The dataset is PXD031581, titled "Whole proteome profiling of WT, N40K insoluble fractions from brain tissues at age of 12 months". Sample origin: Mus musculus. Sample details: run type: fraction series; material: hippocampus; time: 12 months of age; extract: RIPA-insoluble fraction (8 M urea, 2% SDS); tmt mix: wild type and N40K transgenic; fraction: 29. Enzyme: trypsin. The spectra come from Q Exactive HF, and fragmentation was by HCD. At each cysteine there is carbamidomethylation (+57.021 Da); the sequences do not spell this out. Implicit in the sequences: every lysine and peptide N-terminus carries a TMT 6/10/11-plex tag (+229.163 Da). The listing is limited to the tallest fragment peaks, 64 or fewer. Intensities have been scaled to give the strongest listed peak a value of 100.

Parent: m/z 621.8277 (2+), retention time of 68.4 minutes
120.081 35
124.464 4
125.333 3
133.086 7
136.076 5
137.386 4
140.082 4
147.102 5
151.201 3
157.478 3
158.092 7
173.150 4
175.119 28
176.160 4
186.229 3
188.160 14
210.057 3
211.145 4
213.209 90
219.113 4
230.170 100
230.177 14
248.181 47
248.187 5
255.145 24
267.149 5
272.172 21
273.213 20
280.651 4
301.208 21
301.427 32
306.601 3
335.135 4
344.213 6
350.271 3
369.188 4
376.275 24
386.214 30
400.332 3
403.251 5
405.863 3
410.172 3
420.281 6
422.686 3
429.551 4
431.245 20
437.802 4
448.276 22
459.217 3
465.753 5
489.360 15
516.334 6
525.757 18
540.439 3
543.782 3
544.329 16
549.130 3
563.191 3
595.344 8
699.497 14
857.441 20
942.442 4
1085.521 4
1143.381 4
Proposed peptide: AFFFDNPR (prob. 99%)
Chemical formula: C57[13C]4H84N13[15N]O14 | Calculated monoisotopic mass: 1241.6396 Da | Share of listed intensity explained: 44% | Protein: G protein-coupled receptor 137C (Gpr137c, E9Q343) | Location: 340-347 | Taxon: Mus musculus | Order not fixed by the main ion series: F4-D5
Peak identities: {"120.081": "Imm-F", "158.092": "y1-NH3", "175.119": "y1", "230.170": "tag ion", "255.145": "y2-NH3", "272.172": "y2", "273.213": "a1", "301.208": "b1", "369.188": "y3-NH3", "386.214": "y3", "410.172": "int. FFD", "420.281": "a2", "448.276": "b2", "595.344": "b3", "857.441": "b5", "942.442": "y7"}